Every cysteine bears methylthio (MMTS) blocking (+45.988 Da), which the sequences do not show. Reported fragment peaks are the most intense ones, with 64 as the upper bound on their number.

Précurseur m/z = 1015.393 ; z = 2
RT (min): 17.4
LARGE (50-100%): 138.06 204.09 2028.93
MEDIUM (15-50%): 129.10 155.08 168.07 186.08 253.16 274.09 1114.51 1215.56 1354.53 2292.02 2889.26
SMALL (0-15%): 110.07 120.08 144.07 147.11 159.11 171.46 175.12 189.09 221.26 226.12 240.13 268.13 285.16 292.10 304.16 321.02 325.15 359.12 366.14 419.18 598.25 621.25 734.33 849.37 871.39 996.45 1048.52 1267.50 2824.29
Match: SVDENMSSDSEDISDDER 90%
Modifications: none
Formula: C76H120N22O41S
Matched intensity: 14%
Bond coverage: 8 of 17
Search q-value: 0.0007
Peptide ends: one end was not made by the enzyme
Fragment matches:
m/z 159.11: a2
m/z 175.12: y1
m/z 304.16: y2
m/z 419.18: y3
m/z 621.25: y5
m/z 734.33: y6
m/z 849.37: y7
m/z 1267.50: y11
m/z 1354.53: y12

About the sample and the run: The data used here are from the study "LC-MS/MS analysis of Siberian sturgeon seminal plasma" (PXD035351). Sample species: Acipenser baerii. Recorded for this sample: material: seminal plasma; treatment: LH-RH injection. Proteolysis: trypsin. Data were collected on Orbitrap Exploris 480.